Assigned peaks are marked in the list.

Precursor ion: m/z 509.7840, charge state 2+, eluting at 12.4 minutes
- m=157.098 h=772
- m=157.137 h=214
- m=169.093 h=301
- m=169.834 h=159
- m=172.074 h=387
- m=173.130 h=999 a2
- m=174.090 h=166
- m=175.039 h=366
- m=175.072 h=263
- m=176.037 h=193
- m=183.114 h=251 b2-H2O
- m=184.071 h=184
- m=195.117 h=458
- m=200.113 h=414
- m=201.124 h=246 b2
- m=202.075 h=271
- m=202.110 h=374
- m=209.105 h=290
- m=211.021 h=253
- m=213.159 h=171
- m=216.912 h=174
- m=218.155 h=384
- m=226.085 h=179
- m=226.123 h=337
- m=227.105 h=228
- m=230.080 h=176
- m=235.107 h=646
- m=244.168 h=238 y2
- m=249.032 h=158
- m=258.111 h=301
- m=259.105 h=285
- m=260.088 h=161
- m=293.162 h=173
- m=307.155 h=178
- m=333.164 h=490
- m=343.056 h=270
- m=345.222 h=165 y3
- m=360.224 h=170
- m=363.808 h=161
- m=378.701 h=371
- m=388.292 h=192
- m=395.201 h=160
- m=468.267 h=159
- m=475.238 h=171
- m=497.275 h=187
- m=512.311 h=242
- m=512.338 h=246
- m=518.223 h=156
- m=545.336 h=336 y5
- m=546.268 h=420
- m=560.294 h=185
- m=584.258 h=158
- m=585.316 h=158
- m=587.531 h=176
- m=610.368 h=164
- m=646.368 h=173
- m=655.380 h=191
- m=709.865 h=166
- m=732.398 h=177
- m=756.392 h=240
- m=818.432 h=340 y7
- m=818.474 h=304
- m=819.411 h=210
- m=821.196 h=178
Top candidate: TVSWTVTPK (near certain)
PTMs: none
Molecular formula: C47H75N11O14
Mass error: +3.9 ppm
Backbone bonds with an ion: 4 of 8

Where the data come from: Cleaved with trypsin.